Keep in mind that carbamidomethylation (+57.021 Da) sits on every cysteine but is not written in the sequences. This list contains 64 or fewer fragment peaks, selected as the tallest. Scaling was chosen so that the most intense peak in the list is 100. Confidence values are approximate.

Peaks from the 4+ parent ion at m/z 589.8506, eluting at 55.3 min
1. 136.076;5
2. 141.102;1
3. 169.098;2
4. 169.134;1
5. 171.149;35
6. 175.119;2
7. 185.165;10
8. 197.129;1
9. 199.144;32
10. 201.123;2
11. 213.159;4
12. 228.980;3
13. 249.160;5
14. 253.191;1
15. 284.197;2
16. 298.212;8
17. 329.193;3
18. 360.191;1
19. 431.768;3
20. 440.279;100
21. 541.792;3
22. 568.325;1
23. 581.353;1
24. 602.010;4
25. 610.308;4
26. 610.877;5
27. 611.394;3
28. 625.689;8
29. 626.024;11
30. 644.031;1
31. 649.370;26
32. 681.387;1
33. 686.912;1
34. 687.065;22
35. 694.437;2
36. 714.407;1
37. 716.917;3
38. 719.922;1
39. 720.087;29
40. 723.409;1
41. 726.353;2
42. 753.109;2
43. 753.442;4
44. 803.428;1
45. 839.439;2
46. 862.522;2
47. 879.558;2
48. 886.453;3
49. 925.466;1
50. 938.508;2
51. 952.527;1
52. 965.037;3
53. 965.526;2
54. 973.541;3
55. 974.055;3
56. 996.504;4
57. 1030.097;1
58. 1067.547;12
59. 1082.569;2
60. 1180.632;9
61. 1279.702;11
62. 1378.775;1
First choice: VVVIAATNRPDIIDPALLRPGR (50%); or VVVIAATNRPDILDPALLRPGR (50%)
Mass alone cannot separate the I and L versions.
Measured neutral mass: 2355.373 Da
Fragment matches (first sequence): 440.28 = y(8) 2+ | 171.15 = a(2) | 199.14 = b(2) | 720.09 = y(20) 3+ | 649.37 = y(18) 3+ | 687.07 = y(19) 3+ | 626.02 = y(17) 3+ isotope | 185.17 = int. VI-CO | 298.21 = b(3) | 625.69 = y(17) 3+ | 610.88 = y(11) 2+ | 753.44 = y(21) 3+ isotope | 213.16 = int. VI | 602.01 = y(16) 3+ | 973.54 = y(18) 2+ | 329.19 = y(3) | 431.77 = y(8)-NH3 2+ | 716.92 = y(13) 2+ | 965.04 = y(18)-NH3 2+ | 879.56 = y(8) | 862.52 = y(8)-NH3 | 284.20 = int. VIA | 753.11 = y(21) 3+ | 694.44 = y(6)-NH3 | 175.12 = y(1) | 169.10 = int. PA | 568.33 = y(15) 3+ | 581.35 = y(5)-NH3 | 141.10 = int. PA-CO | 1030.10 = y(19) 2+

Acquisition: Recorded for this sample: organism: Metallosphaera javensis; material: whole cells; treatment: none (host monoculture). The peptides result from digestion with trypsin. How were the spectra acquired? On Orbitrap Exploris 480, using HCD.